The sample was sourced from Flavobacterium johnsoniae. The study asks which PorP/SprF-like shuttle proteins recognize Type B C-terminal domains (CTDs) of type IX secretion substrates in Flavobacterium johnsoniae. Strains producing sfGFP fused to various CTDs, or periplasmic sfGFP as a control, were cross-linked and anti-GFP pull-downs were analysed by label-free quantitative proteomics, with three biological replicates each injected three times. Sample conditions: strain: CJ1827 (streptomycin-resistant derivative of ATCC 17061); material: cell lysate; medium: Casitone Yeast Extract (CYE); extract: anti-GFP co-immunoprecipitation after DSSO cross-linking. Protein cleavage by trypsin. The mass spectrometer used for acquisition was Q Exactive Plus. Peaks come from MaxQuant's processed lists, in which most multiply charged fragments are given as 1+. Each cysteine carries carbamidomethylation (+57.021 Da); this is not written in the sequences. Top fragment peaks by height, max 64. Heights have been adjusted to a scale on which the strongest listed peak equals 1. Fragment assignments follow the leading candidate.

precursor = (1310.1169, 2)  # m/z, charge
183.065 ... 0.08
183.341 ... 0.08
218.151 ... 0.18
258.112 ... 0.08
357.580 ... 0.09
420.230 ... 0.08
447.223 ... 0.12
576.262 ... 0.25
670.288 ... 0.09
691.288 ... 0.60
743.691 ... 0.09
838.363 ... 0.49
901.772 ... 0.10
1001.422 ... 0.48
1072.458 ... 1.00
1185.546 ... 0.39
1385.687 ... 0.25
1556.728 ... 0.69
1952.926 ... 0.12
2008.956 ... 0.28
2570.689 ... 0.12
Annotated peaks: y2 218.151; y4 447.223; y5 576.262; y6 691.288; y7 838.363; y8 1001.422; y9 1072.458; y10 1185.546; y14 1556.728; y19 2008.956; b3-18 258.112
Sequence: TSSYATGPANLGNSLIAYFN(+0.98)ENDAK
Estimated probability: 90%
Formula: C114H171N29O42 | Monoisotopic mass: 2618.2136 Da | Mass error: +2.1 ppm | Explained intensity: 81% | Backbone bonds with an ion: 10 of 24 | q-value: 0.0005 | Organism: Flavobacterium johnsoniae | Measured neutral mass: 2618.219 Da | Residues the ladder does not order: T1-T6, G7-L11, G12-L15, N22-D23, A24-K25